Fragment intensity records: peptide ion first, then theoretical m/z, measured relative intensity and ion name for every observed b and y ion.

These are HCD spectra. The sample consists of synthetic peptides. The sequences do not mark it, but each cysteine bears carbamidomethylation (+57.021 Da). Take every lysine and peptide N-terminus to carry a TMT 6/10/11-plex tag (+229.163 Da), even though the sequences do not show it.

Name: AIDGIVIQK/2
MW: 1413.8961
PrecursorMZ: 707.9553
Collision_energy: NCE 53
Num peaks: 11
301.207 100 b1+
376.276 28 y1+
414.291 23 b2+
415.289 3 y5++
504.334 15 y2+
529.318 91 b3+
586.340 89 b4+
617.418 9 y3+
699.424 33 b5+
716.487 3 y4+
798.492 8 b6+

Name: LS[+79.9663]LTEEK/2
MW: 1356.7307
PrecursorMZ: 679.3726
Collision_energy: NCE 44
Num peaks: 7
343.254 93 b1+
376.276 100 y1+
505.318 57 y2+
510.253 3 b2+
634.361 36 y3+
735.409 40 y4+
848.493 19 y5+

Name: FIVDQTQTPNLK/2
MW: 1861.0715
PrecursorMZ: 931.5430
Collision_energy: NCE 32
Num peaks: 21
376.276 43 y1+
377.239 56 b1+
489.360 16 y2+
490.323 56 b2+
589.391 33 b3+
603.403 4 y3+
700.456 100 y4+
704.418 77 b4+
801.503 31 y5+
832.477 24 b5+
929.562 11 y6+
933.524 16 b6+
1030.609 16 y7+
1061.583 22 b7+
1158.668 28 y8+
1162.631 26 b8+
1273.695 23 y9+
1372.763 15 y10+
1373.726 14 b10+
1485.847 9 y11+
1486.810 11 b11+

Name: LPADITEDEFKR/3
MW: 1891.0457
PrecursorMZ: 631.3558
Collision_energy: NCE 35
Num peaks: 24
175.119 14 y1+
266.692 1 y2++
340.226 13 y3++
343.254 59 b1+
404.748 59 y4++
462.261 18 y5++
511.344 3 b3+
526.782 3 y6++
577.306 5 y7++
626.371 48 b4+
633.848 46 y8++
679.445 2 y3+
691.362 4 y9++
726.880 4 y10++
739.455 8 b5+
775.407 100 y11++
808.488 5 y4+
840.503 3 b6+
859.474 8 b11++
969.545 3 b7+
1052.557 2 y6+
1084.572 9 b8+
1153.605 4 y7+
1381.716 2 y9+

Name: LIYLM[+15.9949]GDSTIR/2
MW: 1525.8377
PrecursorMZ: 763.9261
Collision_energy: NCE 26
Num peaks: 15
175.119 24 y1+
288.203 5 y2+
343.254 57 b1+
456.338 38 b2+
476.283 100 y4+
619.402 19 b3+
648.331 10 y6+
795.367 10 y7+
879.521 5 b5+
908.451 10 y8+
1051.570 52 b7+
1071.514 29 y9+
1184.598 29 y10+
1239.649 5 b9+
1352.733 5 b10+